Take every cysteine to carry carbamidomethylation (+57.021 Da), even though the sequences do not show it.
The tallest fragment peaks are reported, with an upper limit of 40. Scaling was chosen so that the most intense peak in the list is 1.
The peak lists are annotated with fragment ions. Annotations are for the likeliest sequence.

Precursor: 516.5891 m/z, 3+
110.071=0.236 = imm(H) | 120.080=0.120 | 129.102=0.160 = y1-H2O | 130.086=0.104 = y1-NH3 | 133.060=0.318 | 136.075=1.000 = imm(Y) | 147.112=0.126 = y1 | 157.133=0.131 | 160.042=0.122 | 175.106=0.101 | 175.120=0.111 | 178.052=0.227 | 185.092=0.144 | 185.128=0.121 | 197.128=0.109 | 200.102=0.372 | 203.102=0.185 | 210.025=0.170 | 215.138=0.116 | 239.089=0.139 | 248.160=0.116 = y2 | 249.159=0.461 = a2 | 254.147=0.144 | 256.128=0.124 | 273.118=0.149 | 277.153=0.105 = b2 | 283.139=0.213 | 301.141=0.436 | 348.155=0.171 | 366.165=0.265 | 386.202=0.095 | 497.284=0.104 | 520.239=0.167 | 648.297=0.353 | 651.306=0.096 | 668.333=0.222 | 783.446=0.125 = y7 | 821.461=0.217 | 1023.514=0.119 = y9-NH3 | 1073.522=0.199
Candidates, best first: {"YLACQEGHLEVTK": "80%"}

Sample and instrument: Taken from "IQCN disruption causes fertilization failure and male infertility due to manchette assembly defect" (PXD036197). This one is from Mus musculus. Recorded for this sample: strain: C57BL/6J; material: testis; time: 8 weeks of age; extract: calmodulin immunoprecipitation eluate. Peptides were produced with trypsin as the protease. The mass spectrometer used for acquisition was Q Exactive HF. Processing: isotope clusters collapsed and converted to charge 1; other peaks left as measured.